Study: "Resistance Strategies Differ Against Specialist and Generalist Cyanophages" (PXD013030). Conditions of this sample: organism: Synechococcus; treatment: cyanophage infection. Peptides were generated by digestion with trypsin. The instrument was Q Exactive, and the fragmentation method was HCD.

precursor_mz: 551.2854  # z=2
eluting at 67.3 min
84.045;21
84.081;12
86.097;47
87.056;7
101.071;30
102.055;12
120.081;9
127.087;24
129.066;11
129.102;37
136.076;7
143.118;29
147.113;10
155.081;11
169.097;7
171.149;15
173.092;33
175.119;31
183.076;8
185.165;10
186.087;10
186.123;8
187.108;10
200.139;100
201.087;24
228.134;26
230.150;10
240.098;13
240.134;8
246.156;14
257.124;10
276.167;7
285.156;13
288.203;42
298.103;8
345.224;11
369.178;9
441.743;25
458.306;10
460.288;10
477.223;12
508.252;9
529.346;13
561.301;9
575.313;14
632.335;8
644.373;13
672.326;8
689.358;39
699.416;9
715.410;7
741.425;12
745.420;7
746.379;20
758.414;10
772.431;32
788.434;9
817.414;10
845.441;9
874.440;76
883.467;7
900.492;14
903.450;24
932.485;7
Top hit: (cam)-GLGAGQASDLR
Probability: 0.65
Could also be: anything else, probability 0.35
Observed mass: 1100.556 Da
Marked peaks:
84.045;21 <Imm-Q-17>
84.081;12 <?>
86.097;47 <Imm-L/I>
87.056;7 <a(1)>
101.071;30 <Imm-Q>
102.055;12 <?>
120.081;9 <?>
127.087;24 <?>
129.066;11 <?>
129.102;37 <?>
136.076;7 <?>
143.118;29 <?>
147.113;10 <?>
155.081;11 <?>
169.097;7 <?>
171.149;15 <?>
173.092;33 <?>
175.119;31 <y(1)>
183.076;8 <?>
185.165;10 <?>
186.087;10 <int. GAG>
186.123;8 <?>
187.108;10 <?>
200.139;100 <a(2)>
201.087;24 <?>
228.134;26 <b(2)>
230.150;10 <?>
240.098;13 <?>
240.134;8 <?>
246.156;14 <?>
257.124;10 <int. AGQ>
276.167;7 <?>
285.156;13 <b(3)>
288.203;42 <y(2)>
298.103;8 <?>
345.224;11 <?>
369.178;9 <?>
441.743;25 <?>
458.306;10 <?>
460.288;10 <?>
477.223;12 <?>
508.252;9 <?>
529.346;13 <?>
561.301;9 <y(5)>
575.313;14 <?>
632.335;8 <?>
644.373;13 <?>
672.326;8 <y(6)-17>
689.358;39 <y(6)>
699.416;9 <?>
715.410;7 <?>
741.425;12 <?>
745.420;7 <?>
746.379;20 <y(7)>
758.414;10 <?>
772.431;32 <?>
788.434;9 <?>
817.414;10 <y(8)>
845.441;9 <?>
874.440;76 <y(9)>
883.467;7 <?>
900.492;14 <?>
903.450;24 <?>
932.485;7 <?>